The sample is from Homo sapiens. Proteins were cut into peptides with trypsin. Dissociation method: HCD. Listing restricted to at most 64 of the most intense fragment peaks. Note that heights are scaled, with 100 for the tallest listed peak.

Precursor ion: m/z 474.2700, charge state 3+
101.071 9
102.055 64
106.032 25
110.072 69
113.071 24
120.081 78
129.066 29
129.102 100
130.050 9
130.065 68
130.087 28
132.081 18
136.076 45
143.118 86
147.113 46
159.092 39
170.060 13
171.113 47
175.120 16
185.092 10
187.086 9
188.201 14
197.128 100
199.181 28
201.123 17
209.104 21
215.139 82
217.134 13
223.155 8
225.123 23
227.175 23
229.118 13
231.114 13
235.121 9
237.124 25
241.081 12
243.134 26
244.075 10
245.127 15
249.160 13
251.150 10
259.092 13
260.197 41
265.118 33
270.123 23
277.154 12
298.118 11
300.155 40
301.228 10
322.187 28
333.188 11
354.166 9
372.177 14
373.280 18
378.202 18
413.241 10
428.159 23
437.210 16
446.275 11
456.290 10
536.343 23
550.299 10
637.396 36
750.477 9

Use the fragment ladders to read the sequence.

The precursor sits at m/z 474.2700 with charge 3+, so the neutral mass is 1419.788 Da.

y ladder as read from the C-terminus, with water plus a proton (19.018) as the base:
y1 147.113: +128.095 = K
y2 260.197: +113.084 = L/I
y3 373.280: +113.083 = L/I
y4 536.343: +163.063 = Y
y5 637.396: +101.053 = T
y6 750.477: +113.081 = L/I
MH+ - last y ion: 670.32 = a gap, left open

Reading from the N-terminal end, the b series starts at a proton (1.007):
b2 171.113: +170.106 = perhaps A + V, or G + L/I (order unknown)
b3 300.155: +129.042 = E
b4 413.241: +113.086 = L/I

Between the cleavages of b 413.241 and y 750.477, by the precursor mass: 258.08 = a mass that would fit E + E

So far the sequence reads [170.106 Da]EL[258.08 Da]LTYLLK, with masses in place of the unread parts. Read L as L or I.

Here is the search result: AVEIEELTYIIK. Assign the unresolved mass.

The gap of 170.106 is AV, calculated 170.106.
The gap of 258.08 is EE, calculated 258.085.
The peptide's calculated mass is 1419.786 Da.

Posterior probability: 0.99
Peak identities: 147.11 = y1 | 260.20 = y2 | 373.28 = y3 | 536.34 = y4 | 637.40 = y5 | 750.48 = y6 | 171.11 = b2 | 300.16 = b3 | 413.24 = b4 | 129.10 = y1-H2O | 130.09 = y1-NH3 | 143.12 = a2 | 354.17 = EIE-H2O internal | 372.18 = EIE internal | 378.20 = LTY internal | 102.06 = immonium E | 136.08 = immonium Y